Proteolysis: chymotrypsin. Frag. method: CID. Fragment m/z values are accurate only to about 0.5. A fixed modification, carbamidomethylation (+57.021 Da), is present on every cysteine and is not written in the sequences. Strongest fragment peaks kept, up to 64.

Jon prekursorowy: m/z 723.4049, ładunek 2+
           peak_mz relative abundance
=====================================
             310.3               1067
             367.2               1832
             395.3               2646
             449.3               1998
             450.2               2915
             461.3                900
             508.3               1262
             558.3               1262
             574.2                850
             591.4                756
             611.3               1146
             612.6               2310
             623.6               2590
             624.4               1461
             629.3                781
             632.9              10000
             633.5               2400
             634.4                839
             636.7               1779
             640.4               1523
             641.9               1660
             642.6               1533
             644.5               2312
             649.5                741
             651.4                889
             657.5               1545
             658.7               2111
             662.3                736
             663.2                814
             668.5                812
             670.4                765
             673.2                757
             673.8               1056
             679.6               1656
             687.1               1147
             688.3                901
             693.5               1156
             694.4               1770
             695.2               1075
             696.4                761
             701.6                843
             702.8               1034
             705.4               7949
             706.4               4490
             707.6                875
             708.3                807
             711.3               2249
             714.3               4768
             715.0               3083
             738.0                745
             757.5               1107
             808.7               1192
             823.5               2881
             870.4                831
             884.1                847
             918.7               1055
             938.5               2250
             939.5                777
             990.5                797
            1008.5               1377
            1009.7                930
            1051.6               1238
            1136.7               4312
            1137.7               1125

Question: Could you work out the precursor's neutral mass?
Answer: Take the m/z, subtract 1.00728, multiply what remains by 2, and you get 1444.795 Da.

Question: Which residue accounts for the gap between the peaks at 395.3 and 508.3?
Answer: A gap of 113.0 fits leucine or isoleucine (L/I), residue mass 113.1.

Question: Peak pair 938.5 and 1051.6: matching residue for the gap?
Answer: That is a gap of 113.1, so it matches leucine or isoleucine (L/I) (residue mass 113.1).

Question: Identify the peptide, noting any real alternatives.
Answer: [-17.0265]-QIGLLDEKQKKY
Probability: 99%

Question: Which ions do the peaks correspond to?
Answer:
y2+	310.3
a4+	367.2
b4+	395.3
b5+	508.3
y10++	611.3
b11++	632.9
y5+	694.4
p-H2O++	714.3
y6+	823.5
y7+	938.5
y7+ 13C	939.5
b9-H2O+	990.5
b9+	1008.5
b9+ 13C	1009.7
y8+	1051.6
b10+	1136.7
b10+ 13C	1137.7

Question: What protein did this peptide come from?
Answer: Probable serine carboxypeptidase CPVL (CPVL, Q9H3G5), residues 255 to 266.

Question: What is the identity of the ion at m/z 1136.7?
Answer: The ion b10+ gives the peak at m/z 1136.7; it corresponds to the first 10 residues (QIGLLDEKQK), charge 1+.

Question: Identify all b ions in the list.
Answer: b4, b5, b9, b10 and b11.